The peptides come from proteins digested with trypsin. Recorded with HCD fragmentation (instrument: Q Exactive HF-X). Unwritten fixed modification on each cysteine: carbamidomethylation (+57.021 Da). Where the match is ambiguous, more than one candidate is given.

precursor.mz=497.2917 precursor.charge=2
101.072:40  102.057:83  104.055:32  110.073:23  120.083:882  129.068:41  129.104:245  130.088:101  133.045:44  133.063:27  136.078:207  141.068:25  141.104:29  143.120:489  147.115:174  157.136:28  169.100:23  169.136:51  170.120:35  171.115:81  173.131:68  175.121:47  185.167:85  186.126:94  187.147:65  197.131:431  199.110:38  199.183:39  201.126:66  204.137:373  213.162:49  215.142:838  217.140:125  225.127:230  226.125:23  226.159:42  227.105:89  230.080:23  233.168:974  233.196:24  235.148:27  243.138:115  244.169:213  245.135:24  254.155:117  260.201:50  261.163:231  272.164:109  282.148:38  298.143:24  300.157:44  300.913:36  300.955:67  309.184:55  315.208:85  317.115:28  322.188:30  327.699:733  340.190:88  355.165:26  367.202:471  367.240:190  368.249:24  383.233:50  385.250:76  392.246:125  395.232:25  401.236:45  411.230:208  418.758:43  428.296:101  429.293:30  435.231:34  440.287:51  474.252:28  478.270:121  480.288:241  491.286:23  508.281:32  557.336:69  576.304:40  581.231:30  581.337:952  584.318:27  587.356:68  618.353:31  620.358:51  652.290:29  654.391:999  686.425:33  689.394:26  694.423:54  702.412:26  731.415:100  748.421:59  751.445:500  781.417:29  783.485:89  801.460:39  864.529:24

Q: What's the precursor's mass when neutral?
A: Mass (neutral) 992.569 Da, computed as (m/z − 1.00728) × 2.

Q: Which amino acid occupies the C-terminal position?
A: K (lysine).

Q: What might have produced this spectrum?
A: ELGITLYGK (0.99)

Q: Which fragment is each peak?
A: a1 = 102.06; y1-H2O = 129.10; y1-NH3 = 130.09; Imm-Y = 136.08; y1 = 147.12; y2-H2O = 186.13; y2 = 204.14; a2 = 215.14; b2-H2O = 225.13; b2 = 243.14; a3 = 272.16; b3-H2O = 282.15; b3 = 300.16; y3 = 367.20; internal-LGIT = 385.25; b4-H2O = 395.23; internal-TLYG = 435.23; y4 = 480.29; y5 = 581.34; y6 = 694.42; y7 = 751.45; y8 = 864.53